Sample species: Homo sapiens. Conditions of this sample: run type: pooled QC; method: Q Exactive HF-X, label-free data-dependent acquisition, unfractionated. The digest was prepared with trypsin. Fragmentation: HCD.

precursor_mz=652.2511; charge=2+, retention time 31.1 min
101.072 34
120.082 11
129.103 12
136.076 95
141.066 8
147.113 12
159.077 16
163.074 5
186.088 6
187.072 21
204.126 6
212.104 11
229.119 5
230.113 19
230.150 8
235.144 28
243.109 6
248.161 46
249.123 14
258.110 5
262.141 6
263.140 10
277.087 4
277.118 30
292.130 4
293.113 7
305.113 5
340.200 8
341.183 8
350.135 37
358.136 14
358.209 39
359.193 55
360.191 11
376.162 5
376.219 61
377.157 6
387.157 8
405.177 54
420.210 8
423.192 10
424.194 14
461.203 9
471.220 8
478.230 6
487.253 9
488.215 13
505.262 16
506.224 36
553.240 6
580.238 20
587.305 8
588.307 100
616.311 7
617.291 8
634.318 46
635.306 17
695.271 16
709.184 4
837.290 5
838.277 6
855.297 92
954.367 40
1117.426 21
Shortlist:
* GEYVC[+57.0215]DC[+57.0215]GTDK (prob. 0.99)
Chemical formula: C51H78N14O22S2 | Precursor error: +1.5 ppm | Bond coverage: 8 of 10 | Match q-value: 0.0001
Assignments:
101.072 34 ?
120.082 11 ?
129.103 12 y1-H2O
136.076 95 imm Y
141.066 8 ?
147.113 12 y1
159.077 16 a2
163.074 5 ?
186.088 6 ?
187.072 21 b2
204.126 6 ?
212.104 11 ?
229.119 5 ?
230.113 19 ?
230.150 8 ?
235.144 28 ?
243.109 6 ?
248.161 46 ?
249.123 14 ?
258.110 5 ?
262.141 6 y2
263.140 10 ?
277.087 4 ?
277.118 30 ?
292.130 4 ?
293.113 7 ?
305.113 5 ?
340.200 8 ?
341.183 8 ?
350.135 37 b3
358.136 14 ?
358.209 39 ?
359.193 55 ?
360.191 11 ?
376.162 5 ?
376.219 61 ?
377.157 6 ?
387.157 8 ?
405.177 54 ?
420.210 8 y4
423.192 10 ?
424.194 14 ?
461.203 9 ?
471.220 8 ?
478.230 6 ?
487.253 9 ?
488.215 13 ?
505.262 16 ?
506.224 36 ?
553.240 6 ?
580.238 20 y5
587.305 8 ?
588.307 100 ?
616.311 7 ?
617.291 8 ?
634.318 46 ?
635.306 17 ?
695.271 16 y6
709.184 4 ?
837.290 5 y7-H2O
838.277 6 y7-NH3
855.297 92 y7
954.367 40 y8
1117.426 21 y9